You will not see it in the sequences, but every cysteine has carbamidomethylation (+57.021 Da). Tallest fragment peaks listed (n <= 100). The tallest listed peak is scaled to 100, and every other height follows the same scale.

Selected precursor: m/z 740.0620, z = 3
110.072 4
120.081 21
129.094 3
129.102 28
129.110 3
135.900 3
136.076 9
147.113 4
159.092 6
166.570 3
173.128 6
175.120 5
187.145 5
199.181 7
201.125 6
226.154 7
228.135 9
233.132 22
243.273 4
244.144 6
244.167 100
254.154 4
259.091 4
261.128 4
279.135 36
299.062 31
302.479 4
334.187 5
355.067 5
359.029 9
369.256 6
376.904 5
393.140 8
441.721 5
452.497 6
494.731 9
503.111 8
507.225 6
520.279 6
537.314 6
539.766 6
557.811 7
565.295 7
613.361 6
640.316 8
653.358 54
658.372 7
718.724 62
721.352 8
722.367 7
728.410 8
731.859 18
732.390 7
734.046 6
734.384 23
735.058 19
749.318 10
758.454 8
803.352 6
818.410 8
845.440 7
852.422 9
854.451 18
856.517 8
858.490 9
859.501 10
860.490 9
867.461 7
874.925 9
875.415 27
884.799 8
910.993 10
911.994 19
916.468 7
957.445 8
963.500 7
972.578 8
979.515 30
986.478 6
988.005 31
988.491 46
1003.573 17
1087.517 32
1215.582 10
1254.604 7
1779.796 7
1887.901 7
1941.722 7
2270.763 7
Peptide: M[+15.9949]IHLESNFVQFKEELLPK
Confidence: 99%
Calculated mass: 2217.1504 Da
Explained intensity: 45%
Cleavages seen: 12 of 17
Protein's organism: Homo sapiens
Neutral mass: 2217.164 Da
Labelled peaks:
ion	m/z
y1 +K	147.113
y2 +P	244.167
y6	728.410
y7 +K	856.517
y8 +F	1003.573
y14++	854.451
y15++ +L	910.993
y16++ +H	979.515
b2 +M[+15.9949]I	261.128
b5 +HLE	640.316
b8++ +SNF	494.731
b9 +V	1087.517
b10 +Q	1215.582
b14++	874.925
b16++ +LL	988.005
y1-H2O	129.102
y2-H2O	226.154
y9-NH3++	557.811
y14-H2O++	845.440
b3-CH4SO	334.187
a2	233.132
precursor-CH4SO+++	718.724
precursor-H2O+++	734.046
precursor-NH3+++	734.384
imm. H	110.072
imm. F	120.081

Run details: The sample analysed here came from Homo sapiens. Digestion protease: trypsin. Fragmentation technique: HCD.